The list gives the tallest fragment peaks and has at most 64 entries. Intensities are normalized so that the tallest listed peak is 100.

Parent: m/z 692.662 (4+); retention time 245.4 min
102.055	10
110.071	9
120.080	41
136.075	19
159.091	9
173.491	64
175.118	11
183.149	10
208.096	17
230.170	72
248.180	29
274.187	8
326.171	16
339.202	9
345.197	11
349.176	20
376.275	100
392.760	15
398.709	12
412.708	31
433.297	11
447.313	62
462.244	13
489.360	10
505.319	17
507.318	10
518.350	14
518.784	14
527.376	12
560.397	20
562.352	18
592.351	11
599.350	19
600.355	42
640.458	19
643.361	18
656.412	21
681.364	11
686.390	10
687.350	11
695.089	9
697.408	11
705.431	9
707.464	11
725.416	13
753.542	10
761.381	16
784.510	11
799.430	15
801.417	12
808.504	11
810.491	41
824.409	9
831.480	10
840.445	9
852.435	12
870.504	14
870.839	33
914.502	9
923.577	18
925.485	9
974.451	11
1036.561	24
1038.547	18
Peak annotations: Imm-E 102.055, Imm-F 120.080, tag ion 230.170, b(1) 345.197, y(1) 376.275, y(2) 505.319, y(11)^3 656.412, b(4) 686.390, y(8)^2 705.431, b(5) 801.417, b(6) 914.502
Assignment: (tmt)-DLLDDLK(tmt)SELTGK(tmt)FEK(tmt), 0.90
PTMs: a TMT 6/10/11-plex tag on the N-terminus, a TMT 6/10/11-plex tag on K7, a TMT 6/10/11-plex tag on K13 and a TMT 6/10/11-plex tag on K16; Theoretical neutral mass: 2766.6190 Da; Bonds covered: 7 of 15; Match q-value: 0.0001
Probably mixed in: (tmt)-VGVDPLIIPTDYWK(tmt) (3+), giving y(2) 562.352, b(4) 600.355, b(5) 697.408, y(3) 725.416, b(6) 810.491, y(4) 840.445, b(7) 923.577, y(6) 1038.547

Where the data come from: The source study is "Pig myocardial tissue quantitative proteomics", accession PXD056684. Material from Sus scrofa domesticus was analysed. Sample conditions: strain: Large White; material: myocardial tissue. The enzyme used for digestion was trypsin. The instrument in this experiment was Orbitrap Fusion; ions were fragmented by HCD.